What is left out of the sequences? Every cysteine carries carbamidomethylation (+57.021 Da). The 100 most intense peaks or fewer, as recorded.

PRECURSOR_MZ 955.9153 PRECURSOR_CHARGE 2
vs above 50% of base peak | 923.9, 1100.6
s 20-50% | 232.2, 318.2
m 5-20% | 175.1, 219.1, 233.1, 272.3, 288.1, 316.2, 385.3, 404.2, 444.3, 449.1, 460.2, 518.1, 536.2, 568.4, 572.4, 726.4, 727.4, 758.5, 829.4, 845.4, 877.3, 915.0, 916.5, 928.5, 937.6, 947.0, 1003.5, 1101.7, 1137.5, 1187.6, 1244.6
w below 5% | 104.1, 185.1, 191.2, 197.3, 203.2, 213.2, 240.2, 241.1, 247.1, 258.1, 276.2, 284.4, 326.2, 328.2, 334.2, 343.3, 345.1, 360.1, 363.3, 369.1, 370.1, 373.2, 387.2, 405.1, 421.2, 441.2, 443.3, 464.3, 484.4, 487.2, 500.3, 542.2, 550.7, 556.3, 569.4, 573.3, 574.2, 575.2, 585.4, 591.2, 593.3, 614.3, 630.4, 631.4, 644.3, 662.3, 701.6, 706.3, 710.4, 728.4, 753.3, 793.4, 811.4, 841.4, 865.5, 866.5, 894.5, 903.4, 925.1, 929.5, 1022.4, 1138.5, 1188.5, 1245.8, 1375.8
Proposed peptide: SDDMSMGSPSSAGEQGVLR [very strong]
Error: +0.8 ppm
Matched intensity: 35%
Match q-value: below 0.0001
Precursor neutral mass: 1909.816 Da
Annotated peaks: 104.1 imm M, 175.1 y1 or a2, 185.1 b2-H2O, 203.2 b2, 288.1 y2, 318.2 b3, 421.2 a4, 444.3 y4, 449.1 b4, 518.1 b5-H2O, 536.2 b5, 572.4 y5, 573.3 y5 isotope, 706.3 b7-H2O, 758.5 y7, 829.4 y8, 916.5 y9, 1003.5 y10, 1100.6 y11, 1101.7 y11 isotope, 1187.6 y12, 1188.5 y12 isotope, 1244.6 y13, 1245.8 y13 isotope, 1375.8 y14

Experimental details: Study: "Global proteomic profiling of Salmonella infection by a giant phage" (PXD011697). The material is from Salmonella phage SPN3US. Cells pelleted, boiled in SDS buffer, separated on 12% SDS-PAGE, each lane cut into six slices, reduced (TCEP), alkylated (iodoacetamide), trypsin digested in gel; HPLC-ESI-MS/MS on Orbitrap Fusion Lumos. Experimental condition: material: cells; medium: M9CA medium with glucose. Proteins were subjected to digestion with trypsin. Measured on Orbitrap Fusion Lumos. Fragment masses are of low resolution, good to about 0.5 m/z.